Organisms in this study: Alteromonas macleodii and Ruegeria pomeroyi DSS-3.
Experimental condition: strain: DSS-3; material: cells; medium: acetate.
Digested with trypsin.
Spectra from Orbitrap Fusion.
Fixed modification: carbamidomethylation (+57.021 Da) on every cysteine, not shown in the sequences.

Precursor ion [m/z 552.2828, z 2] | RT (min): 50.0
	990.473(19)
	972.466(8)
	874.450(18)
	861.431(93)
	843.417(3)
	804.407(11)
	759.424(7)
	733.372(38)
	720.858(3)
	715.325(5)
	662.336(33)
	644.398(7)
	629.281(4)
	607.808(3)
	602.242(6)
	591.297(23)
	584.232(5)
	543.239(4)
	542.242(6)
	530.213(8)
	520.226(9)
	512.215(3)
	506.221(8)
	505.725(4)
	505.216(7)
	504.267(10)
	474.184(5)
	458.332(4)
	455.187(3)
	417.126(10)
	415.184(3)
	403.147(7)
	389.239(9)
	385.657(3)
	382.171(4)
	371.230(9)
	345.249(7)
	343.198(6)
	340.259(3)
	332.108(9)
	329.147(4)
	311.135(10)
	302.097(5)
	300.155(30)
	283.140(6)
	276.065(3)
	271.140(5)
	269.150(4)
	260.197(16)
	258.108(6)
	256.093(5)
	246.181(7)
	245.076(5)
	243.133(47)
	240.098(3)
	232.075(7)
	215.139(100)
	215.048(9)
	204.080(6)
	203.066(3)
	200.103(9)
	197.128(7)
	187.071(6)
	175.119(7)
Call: LEGAAASDELK - high
PTMs: none
Error: +0.4 ppm
Share of listed intensity explained: 69%
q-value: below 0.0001
Species: Ruegeria pomeroyi
Neutral mass: 1102.551 Da
Marked peaks: 187.071: int EG, 200.103: int GAA, 203.066: int SD, 215.139: a2, 240.098: int EGA-H2O, 243.133: b2, 245.076: int DE, 258.108: int EGA, 260.197: y2, 271.140: int GAAA, 300.155: b3, 329.147: int EGAA, 332.108: int SDE, 371.230: y3-H2O, 389.239: y3, 403.147: int ASDE, 504.267: y4, 591.297: y5, 662.336: y6, 715.325: b8, 733.372: y7, 804.407: y8, 843.417: y9-H2O, 861.431: y9, 972.466: y10-H2O, 990.473: y10